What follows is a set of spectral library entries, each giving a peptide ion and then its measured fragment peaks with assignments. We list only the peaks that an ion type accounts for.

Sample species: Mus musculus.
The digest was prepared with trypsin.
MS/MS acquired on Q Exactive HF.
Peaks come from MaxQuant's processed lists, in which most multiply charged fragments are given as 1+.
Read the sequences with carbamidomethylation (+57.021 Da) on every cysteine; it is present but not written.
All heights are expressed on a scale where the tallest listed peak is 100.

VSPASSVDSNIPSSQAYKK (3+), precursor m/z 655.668
147.113 Th, 4 y1
159.113 Th, 5 a2
169.097 Th, 4 b2-18
185.092 Th, 2 internal SP
187.108 Th, 5 b2
202.082 Th, 2 internal SN
256.129 Th, 3 internal SPA
275.208 Th, 1 y2
343.162 Th, 1 internal SPAS
424.219 Th, 1 b5-18
442.229 Th, 3 b5
557.256 Th, 4 internal PASSVD
634.283 Th, 3 internal PSSQAY
724.399 Th, 2 y6
811.431 Th, 6 y7
891.466 Th, 1 y8-17
908.485 Th, 100 y8
1021.571 Th, 1 y9
1337.675 Th, 2 y12
1610.805 Th, 17 y15
1681.838 Th, 7 y16
1778.894 Th, 40 y17
1865.924 Th, 3 y18
Confidence in the match: 99%

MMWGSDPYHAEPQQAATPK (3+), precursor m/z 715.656
147.113 Th, 6 y1
159.092 Th, 62 imm W
226.156 Th, 3 y2-18
235.093 Th, 54 a2
244.106 Th, 3 internal WG
244.166 Th, 43 y2
263.089 Th, 14 b2
318.128 Th, 3 internal MW
345.214 Th, 8 y3
446.168 Th, 6 internal WGSD
449.168 Th, 4 b3
469.220 Th, 4 internal PYHA
589.303 Th, 15 y11(2+)
840.465 Th, 20 y8
1007.455 Th, 7 y18(2+)
1040.542 Th, 12 y10
1437.709 Th, 55 y13
1552.737 Th, 9 y14
1696.793 Th, 67 y16
1882.871 Th, 100 y17
Confidence in the match: 99%